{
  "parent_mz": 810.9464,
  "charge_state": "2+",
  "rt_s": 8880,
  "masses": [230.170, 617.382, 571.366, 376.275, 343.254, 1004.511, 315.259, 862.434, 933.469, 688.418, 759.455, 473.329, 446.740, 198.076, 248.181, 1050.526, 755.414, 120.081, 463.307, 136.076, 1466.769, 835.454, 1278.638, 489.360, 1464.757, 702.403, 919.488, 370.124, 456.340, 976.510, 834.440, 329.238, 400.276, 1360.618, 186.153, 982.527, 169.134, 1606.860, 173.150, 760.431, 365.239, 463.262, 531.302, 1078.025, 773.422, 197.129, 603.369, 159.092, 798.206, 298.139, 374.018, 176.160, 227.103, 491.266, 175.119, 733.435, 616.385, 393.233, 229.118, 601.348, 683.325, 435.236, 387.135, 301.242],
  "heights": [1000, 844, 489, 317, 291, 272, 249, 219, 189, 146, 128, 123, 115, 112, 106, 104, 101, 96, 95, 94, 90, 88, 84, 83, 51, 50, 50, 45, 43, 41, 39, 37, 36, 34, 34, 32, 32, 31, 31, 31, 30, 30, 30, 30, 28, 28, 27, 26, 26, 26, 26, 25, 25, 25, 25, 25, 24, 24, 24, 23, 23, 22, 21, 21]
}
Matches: {"[TMT6plex]-ILDMC[Carbamidomethyl]AAPGSK[TMT6plex]": 0.99}
Mass error: +0.1 ppm | Explained intensity: 70% | Bond coverage: 9 of 10 | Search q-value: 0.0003 | Measured neutral mass: 1619.878 Da | Stretches of unproven order: P8-G9
Marked peaks:
m/z 229.118: internal-LD
m/z 230.170: cleaved tag
m/z 315.259: a1
m/z 343.254: b1
m/z 376.275: y1
m/z 456.340: b2
m/z 463.307: y2
m/z 571.366: b3
m/z 617.382: y4
m/z 688.418: y5
m/z 702.403: b4
m/z 759.455: y6
m/z 834.440: a5
m/z 862.434: b5
m/z 919.488: y7
m/z 933.469: b6
m/z 976.510: a7
m/z 1004.511: b7
m/z 1050.526: y8
m/z 1278.638: y10

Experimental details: Sampled organism(s): Homo sapiens. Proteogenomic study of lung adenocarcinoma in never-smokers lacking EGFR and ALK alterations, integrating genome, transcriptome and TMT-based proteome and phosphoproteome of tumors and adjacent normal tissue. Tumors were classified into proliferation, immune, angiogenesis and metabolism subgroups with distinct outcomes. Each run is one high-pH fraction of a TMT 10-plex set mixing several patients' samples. Recorded for this sample: material: lung tissue; clinical group: never-smoker lung adenocarcinoma without EGFR or ALK alteration; extract: tryptic peptides, high-pH reversed-phase fraction, global proteome; fraction: 14. Digest: trypsin. Precursors were fragmented using HCD; instrument: Q Exactive.